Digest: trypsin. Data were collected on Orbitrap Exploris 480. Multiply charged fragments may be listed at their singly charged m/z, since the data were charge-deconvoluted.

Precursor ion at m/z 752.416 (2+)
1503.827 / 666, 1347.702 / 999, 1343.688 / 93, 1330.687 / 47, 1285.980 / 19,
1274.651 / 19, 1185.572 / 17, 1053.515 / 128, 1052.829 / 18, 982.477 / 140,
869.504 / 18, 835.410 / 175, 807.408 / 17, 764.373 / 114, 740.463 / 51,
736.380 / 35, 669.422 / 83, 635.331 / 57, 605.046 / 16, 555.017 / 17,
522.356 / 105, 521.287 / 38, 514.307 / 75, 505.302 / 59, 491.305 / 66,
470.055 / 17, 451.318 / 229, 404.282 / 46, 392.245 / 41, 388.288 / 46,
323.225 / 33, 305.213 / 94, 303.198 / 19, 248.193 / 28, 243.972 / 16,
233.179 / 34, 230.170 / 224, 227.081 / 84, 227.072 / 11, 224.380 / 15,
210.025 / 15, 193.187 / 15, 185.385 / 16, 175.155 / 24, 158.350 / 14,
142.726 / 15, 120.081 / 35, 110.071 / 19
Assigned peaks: 451.32 y1 +K[TMTpro], 522.36 y2 +A, 669.42 y3 +F, 740.46 y4 +A, 869.50 y5 +E, 392.25 b1 +[TMTpro]-S, 521.29 b2 +E, 635.33 b3 +N, 764.37 b4 +E, 835.41 b5 +A, 982.48 b6 +F, 1053.52 b7 +A, 736.38 a4, 1503.83 p, 120.08 immonium F, 305.21 whole tag
Top hit: [TMTpro]-SENEAFAK[TMTpro] (confidence 0.99)
Elemental formula: C54[13C]14H108N12[15N]4O21
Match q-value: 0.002
Observed mass: 1502.817 Da
Specificity: one end was not made by the enzyme
Residues whose order the peaks leave open: none